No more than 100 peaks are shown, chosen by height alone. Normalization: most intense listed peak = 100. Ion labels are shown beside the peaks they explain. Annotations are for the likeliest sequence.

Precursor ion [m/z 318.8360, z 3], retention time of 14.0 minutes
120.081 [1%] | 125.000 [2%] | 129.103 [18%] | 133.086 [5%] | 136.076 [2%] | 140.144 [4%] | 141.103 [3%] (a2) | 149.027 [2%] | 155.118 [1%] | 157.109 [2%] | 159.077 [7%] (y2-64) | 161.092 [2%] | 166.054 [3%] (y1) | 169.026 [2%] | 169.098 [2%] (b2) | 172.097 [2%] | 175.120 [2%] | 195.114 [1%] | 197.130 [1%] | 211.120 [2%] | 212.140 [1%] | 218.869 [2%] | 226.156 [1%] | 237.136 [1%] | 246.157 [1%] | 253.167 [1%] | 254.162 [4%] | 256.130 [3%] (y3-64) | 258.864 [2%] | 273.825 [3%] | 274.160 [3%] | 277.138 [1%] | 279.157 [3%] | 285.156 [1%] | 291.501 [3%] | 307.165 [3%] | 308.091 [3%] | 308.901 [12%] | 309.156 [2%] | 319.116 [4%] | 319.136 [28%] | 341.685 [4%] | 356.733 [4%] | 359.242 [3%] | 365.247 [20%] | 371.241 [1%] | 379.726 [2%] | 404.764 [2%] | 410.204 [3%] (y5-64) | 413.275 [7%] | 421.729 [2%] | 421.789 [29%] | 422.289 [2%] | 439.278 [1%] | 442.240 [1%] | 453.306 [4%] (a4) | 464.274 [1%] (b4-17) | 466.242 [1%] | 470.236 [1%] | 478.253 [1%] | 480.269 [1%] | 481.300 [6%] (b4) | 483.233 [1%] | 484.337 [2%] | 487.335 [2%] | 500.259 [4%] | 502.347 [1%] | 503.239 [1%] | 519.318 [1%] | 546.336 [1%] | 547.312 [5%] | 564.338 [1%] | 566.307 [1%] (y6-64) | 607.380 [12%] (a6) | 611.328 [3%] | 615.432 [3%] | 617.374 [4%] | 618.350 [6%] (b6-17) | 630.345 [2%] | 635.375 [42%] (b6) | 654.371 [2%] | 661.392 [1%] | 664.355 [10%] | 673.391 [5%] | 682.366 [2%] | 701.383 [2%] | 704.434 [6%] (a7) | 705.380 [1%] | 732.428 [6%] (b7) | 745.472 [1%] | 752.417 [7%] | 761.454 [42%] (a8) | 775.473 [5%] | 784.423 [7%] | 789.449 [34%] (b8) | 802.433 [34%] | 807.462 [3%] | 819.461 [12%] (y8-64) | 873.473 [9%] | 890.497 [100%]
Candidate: APRRPGPGM[+15.9949] (0.99)
Modifications: oxidation on M9 | Molecular formula: C39H67N15O11S | Matched intensity: 31% | Bonds covered: 5 of 8 | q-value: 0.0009 | Taxon: Homo sapiens | Observed mass: 953.486 Da

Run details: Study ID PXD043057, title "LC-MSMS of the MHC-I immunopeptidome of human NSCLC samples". The sample was sourced from Homo sapiens. Digestion protocol: none (no protease). Tandem mass spectra were obtained on orbitrap.